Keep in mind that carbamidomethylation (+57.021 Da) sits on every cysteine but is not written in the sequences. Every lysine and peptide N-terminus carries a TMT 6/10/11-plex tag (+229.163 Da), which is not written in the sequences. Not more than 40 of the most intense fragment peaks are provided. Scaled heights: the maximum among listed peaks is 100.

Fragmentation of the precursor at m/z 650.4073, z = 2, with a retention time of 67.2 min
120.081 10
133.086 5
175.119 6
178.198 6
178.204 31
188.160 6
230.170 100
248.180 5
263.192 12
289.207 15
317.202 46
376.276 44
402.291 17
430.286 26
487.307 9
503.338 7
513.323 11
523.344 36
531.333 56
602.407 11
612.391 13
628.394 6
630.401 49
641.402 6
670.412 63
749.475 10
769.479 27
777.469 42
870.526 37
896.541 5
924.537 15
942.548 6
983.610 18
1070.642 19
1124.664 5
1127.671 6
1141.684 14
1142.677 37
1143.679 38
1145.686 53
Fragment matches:
y1	376.276
y2	523.344
y3	670.412
y4	769.479
y5	870.526
y6	983.610
b1	317.202
b2	430.286
b3	531.333
b4	630.401
b5	777.469
b6	924.537
b3-H2O	513.323
b4-H2O	612.391
a1	289.207
a2	402.291
a3	503.338
a4	602.407
a5	749.475
a6	896.541
p-H2O 2+	641.402
imm F	120.081
cleaved tag	230.170
ID: SITVFFK (prob. 99%)
Modified residues: only the fixed ones
Monoisotopic mass: 1298.8004 Da
Error: -0.3 ppm
Share of listed intensity explained: 71%
Bonds covered: 6 of 6
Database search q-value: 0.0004
Observed mass: 1298.800 Da
Residues whose order the peaks leave open: none

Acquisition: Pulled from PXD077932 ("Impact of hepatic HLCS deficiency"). Sample from Mus musculus. Recorded for this sample: run type: fraction series; material: liver; genotype: Hlcs floxed; time: 24 h fasted; tmt mix: eGFP-injected control and iCre-injected Hlcs liver knockout; fraction: 24. The proteins underwent trypsin digestion. Tandem mass spectra were obtained on Orbitrap Fusion Lumos by means of HCD fragmentation.